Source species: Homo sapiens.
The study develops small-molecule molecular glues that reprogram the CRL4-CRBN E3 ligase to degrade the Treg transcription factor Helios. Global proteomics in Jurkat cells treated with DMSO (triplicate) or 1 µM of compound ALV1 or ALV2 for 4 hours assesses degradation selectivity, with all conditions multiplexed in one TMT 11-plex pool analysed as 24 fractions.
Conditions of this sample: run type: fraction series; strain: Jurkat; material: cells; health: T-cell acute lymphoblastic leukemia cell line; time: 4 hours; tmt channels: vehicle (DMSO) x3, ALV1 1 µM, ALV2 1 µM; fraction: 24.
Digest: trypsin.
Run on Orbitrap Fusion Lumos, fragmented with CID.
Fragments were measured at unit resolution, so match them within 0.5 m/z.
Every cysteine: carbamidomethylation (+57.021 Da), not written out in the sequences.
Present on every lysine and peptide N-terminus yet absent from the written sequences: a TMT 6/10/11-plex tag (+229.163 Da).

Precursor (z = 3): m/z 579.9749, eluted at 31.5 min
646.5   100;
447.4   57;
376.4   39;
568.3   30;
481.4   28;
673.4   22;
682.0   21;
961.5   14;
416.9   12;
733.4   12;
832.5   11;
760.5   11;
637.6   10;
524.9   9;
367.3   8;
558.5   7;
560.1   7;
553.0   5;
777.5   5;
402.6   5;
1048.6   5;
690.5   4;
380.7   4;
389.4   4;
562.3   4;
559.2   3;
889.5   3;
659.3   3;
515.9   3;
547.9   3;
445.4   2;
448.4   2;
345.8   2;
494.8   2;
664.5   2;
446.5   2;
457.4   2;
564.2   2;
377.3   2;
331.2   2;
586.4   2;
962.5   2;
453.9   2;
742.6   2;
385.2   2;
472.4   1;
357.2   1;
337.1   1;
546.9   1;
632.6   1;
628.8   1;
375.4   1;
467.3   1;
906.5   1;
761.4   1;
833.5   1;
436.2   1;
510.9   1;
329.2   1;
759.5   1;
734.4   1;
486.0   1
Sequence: VQEM(+15.99)VESNEAK
Confidence: very strong
Mods: oxidation on M4
Matched intensity: 72%
Bond coverage: 6 of 10
Species: Homo sapiens
Measured neutral mass: 1736.903 Da
Stretches of unproven order: V1-M4, N8-E9
Annotated peaks:
m/z 376.4: y1 +K
m/z 447.4: y2 +A
m/z 690.5: y4 +NE
m/z 345.8: y4++
m/z 777.5: y5 +S
m/z 389.4: y5++
m/z 906.5: y6 +E
m/z 733.4: b4
m/z 832.5: b5 +V
m/z 416.9: b5++
m/z 961.5: b6 +E
m/z 481.4: b6++
m/z 1048.6: b7 +S
m/z 524.9: b7++
m/z 646.5: b9++ +NE
m/z 682.0: b10++ +A
m/z 760.5: y5-NH3
m/z 889.5: y6-NH3
m/z 515.9: b7-H2O++
m/z 637.6: b9-H2O++
m/z 377.3: y1 iso1
m/z 448.4: y2 iso1
m/z 734.4: b4 iso1
m/z 761.4: y5-NH3 iso1
m/z 833.5: b5 iso1
m/z 962.5: b6 iso1